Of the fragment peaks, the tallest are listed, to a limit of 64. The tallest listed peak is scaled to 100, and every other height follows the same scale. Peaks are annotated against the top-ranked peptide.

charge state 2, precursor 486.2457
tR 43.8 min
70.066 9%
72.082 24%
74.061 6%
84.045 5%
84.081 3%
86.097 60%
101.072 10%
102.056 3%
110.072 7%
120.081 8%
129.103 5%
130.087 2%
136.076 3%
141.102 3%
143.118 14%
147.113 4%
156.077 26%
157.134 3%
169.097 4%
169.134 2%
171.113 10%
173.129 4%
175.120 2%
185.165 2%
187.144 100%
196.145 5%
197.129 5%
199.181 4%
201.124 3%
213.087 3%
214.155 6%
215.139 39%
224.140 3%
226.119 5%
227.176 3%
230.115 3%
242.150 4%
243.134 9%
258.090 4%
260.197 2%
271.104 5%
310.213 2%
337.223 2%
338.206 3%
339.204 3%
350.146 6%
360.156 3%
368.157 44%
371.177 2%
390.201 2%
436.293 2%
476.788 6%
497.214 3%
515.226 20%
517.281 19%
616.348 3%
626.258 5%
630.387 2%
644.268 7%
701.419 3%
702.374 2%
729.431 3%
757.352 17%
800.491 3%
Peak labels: 156.077 (y1 +H); 271.104 (y2 +D); 368.157 (y3 +P); 515.226 (y4 +F); 644.268 (y5 +E); 757.352 (y6 +L); 215.139 (b2 +TL); 350.146 (y3-18); 497.214 (y4-18); 626.258 (y5-18); 197.129 (b2-18); 310.213 (b3-18); 74.061 (a1); 187.144 (a2); 199.181 (internal-LL-28); 213.087 (internal-PD); 227.176 (internal-LL); 243.134 (internal-LE); 360.156 (internal-FPD); 390.201 (internal-LEF); 70.066 (imm. P); 84.045 (imm. E-18); 86.097 (imm. L/I); 102.056 (imm. E); 110.072 (imm. H); 120.081 (imm. F)
Suggested sequence: TLLEFPDH
Match probability: 99%
Mods: none
Molecular formula: C45H66N10O14
Precursor error: +0.9 ppm
Matched intensity: 69%
Bond coverage: 6 of 7
Protein: Adenine phosphoribosyltransferase (apt, Q7N0N9)
Location: 176-183
Observed mass: 970.477 Da
Cleavage: one end was not made by the enzyme
Order taken from the database: T1-L2

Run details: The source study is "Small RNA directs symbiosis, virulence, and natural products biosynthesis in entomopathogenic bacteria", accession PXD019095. Sample organism: Photorhabdus laumondii. Peptides were produced with trypsin as the protease. Instrument = Q Exactive.